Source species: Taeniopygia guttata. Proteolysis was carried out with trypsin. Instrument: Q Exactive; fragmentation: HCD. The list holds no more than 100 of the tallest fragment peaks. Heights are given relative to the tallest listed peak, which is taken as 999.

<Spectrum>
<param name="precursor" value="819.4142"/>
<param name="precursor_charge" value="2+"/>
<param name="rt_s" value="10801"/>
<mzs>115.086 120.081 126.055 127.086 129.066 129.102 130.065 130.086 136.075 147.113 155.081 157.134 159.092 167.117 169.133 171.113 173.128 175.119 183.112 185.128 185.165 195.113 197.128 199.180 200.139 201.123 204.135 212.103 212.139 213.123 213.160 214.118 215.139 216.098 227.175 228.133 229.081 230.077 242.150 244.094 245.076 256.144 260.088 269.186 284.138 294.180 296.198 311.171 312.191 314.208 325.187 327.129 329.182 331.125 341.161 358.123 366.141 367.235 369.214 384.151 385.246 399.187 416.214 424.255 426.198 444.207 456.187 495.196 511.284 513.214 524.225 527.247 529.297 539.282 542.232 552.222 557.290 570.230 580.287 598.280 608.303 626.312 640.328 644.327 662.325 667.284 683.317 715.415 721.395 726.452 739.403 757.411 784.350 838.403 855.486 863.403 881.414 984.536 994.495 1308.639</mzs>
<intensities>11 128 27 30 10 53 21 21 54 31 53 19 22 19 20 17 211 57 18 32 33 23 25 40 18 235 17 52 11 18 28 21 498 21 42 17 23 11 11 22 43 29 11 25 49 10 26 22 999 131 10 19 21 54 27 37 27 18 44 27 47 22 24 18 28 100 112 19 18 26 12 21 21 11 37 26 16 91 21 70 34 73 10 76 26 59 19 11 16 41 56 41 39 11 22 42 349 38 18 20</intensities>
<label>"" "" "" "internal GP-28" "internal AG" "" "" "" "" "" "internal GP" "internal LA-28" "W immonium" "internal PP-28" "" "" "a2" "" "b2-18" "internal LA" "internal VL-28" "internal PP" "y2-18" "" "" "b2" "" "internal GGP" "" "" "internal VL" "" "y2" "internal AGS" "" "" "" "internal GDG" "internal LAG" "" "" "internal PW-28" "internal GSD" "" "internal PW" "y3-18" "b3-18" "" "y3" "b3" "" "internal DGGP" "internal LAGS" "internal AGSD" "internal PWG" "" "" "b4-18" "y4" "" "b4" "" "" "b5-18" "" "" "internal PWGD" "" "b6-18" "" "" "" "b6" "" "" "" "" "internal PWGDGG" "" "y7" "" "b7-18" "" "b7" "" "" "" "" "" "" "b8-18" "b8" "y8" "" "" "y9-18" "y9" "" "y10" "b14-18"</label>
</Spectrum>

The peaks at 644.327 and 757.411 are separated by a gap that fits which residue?
That is a gap of 113.084, so it matches leucine or isoleucine (L/I) (residue mass 113.084).

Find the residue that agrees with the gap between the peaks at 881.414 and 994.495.
The observed gap, 113.081, agrees with the residue mass of leucine or isoleucine (L/I), 113.084.

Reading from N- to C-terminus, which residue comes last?
V = valine.

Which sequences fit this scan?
{"TVLAGSDLPWGDGGPPV": "high, 99%"}

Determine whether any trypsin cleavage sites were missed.
Missed sites: 0.

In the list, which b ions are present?
b2, b3, b4, b6, b7 and b8.